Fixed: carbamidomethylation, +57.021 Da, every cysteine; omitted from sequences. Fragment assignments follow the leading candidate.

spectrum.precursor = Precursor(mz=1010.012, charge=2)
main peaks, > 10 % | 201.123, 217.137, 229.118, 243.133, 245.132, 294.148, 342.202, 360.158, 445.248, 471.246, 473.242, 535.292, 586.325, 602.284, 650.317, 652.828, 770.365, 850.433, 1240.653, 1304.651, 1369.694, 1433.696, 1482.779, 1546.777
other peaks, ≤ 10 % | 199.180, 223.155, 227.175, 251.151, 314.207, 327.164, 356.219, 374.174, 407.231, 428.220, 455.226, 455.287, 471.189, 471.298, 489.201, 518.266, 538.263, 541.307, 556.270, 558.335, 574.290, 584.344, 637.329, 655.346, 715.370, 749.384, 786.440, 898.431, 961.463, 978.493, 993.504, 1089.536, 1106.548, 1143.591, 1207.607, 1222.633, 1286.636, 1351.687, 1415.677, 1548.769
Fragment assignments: y2 +M[+15.9949]K at 294.148; y3 +L at 407.231; y4 +Q at 535.292; y5 +D at 650.317; y6 +V at 749.384; y7 +T at 850.433; y8 +Q at 978.493; y9 +Q at 1106.548; y10 +T at 1207.607; y11 +P at 1304.651; y11 2+ at 652.828; y12 +E at 1433.696; y13 +L at 1546.777; b2 +ML at 245.132; b3 +D at 360.158; b4 +I at 473.242; b5 +L at 586.325; b6 +E at 715.370; b12 at 1369.694; y4-NH3 at 518.266; y7-CH4SO at 786.440; y8-NH3 at 961.463; y11-CH4SO at 1240.653; y11-H2O at 1286.636; y12-H2O at 1415.677; y13-CH4SO at 1482.779; b12-H2O at 1351.687; a2 at 217.137; a4 at 445.248; a5 at 558.335; int. IL-CO at 199.180; int. TV at 201.123; int. IL at 227.175; int. LD at 229.118; int. LE at 243.133; int. PTQ at 327.164; int. LDI at 342.202; int. ILE at 356.219; int. PTQQ at 455.226; int. LDIL at 455.287; int. DILE at 471.246; int. PTQQT at 556.270
Best match: MLDILEPTQQTVDQLM[+15.9949]K (confidence 0.99)
Modifications: oxidation on M16
Elemental formula: C86H147N21O30S2
Share of listed intensity explained: 85%
Taxon: Bdellovibrio bacteriovorus
Neutral mass: 2018.009 Da

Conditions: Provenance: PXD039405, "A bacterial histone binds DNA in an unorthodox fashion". Conditions of this sample: organism: Bdellovibrio bacteriovorus; material: cells; extract: whole cell extract; method: Q Exactive, HCD, 120 min gradient. Digested with trypsin. Fragmentation mode: HCD.